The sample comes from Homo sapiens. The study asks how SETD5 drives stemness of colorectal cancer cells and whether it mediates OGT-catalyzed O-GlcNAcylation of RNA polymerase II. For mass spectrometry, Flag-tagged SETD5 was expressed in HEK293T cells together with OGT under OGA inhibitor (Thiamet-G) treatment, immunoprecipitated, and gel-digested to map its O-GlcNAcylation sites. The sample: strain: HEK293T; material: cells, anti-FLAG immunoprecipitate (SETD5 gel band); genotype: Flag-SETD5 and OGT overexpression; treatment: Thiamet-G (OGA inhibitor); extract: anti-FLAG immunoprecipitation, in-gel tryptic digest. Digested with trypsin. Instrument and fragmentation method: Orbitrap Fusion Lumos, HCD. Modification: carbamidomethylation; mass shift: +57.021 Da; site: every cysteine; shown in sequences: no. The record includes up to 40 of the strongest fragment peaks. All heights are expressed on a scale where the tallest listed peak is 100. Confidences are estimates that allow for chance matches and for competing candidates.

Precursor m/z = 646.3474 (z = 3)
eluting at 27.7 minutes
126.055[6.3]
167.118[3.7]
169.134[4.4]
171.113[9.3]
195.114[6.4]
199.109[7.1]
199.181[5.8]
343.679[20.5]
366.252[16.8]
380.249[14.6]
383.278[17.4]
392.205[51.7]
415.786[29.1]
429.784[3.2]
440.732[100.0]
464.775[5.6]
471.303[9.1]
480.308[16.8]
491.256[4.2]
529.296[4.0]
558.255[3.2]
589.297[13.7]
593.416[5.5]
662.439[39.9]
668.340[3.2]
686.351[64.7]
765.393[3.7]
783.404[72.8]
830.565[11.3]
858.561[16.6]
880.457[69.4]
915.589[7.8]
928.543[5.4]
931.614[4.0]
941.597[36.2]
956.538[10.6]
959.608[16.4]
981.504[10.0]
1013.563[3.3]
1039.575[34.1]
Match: LLRPLS(+79.97)PVTPPPPNSGSK
Chance of being right: 0.99
Other contenders: nothing close
Mods: phosphorylation on S6
Error: +1.1 ppm
Matched intensity: 84%
Backbone bonds with an ion: 7 of 17
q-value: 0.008
Source protein: Histone-lysine N-methyltransferase SETD5 (SETD5, Q9C0A6)
What each peak is:
int. PP-CO: 167.118
int. TP-CO: 171.113
int. PP: 195.114
int. TP: 199.109
a2: 199.181
y7++: 343.679
b3-NH3: 366.252
b7-H3PO4++: 380.249
b3: 383.278
y8++: 392.205
b8-H3PO4++: 429.784
y9++: 440.732
b9-H3PO4++: 480.308
y10++: 491.256
b9++: 529.296
y6: 589.297
b5: 593.416
b6-H3PO4: 662.439
y7-H2O: 668.340
y7: 686.351
y8-H2O: 765.393
y8: 783.404
b8-H3PO4: 858.561
y9: 880.457
a8: 928.543
b8: 956.538
b9-H3PO4: 959.608
y10: 981.504
b9-H2O: 1039.575